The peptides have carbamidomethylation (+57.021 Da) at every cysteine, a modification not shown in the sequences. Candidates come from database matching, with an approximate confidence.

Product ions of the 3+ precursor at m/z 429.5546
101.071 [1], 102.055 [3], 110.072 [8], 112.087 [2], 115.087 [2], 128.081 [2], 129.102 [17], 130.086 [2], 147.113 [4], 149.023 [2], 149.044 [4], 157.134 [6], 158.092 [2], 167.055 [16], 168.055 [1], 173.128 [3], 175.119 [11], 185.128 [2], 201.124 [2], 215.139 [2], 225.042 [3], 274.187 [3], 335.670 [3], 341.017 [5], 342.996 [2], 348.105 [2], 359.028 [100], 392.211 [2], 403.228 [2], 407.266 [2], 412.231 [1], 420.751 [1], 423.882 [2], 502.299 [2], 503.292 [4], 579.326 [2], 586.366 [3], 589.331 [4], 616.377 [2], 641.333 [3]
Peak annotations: 175.119: y1, 110.072: H immonium, 589.331: y5, 274.187: y2, 102.055: E immonium, 158.092: y1-NH3, 423.882: p-NH3³⁺, 502.299: y4, 403.228: y3, 392.211: y7²⁺, 112.087: R-NH3 immonium
Best match: KLM(ox)DGHSVEVR, 99%
Mass error: -2.3 ppm; Bond coverage: 6 of 10; Protein: Acyl-coenzyme A oxidase (AXG93_1154s1820, A0A176WTU5); Position in protein: 57-67; Protein's organism: Marchantia polymorpha; Order not shown by the fragments: K1-D4, G5-H6

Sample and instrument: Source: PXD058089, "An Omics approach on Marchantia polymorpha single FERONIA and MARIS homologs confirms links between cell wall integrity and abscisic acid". The sample analysed here came from Marchantia polymorpha. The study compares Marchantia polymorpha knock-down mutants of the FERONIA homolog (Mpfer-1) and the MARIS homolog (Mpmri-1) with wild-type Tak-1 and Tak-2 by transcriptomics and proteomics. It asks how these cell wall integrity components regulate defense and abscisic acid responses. The sample was digested using trypsin. The spectra come from Q Exactive Plus, and fragmentation was by HCD.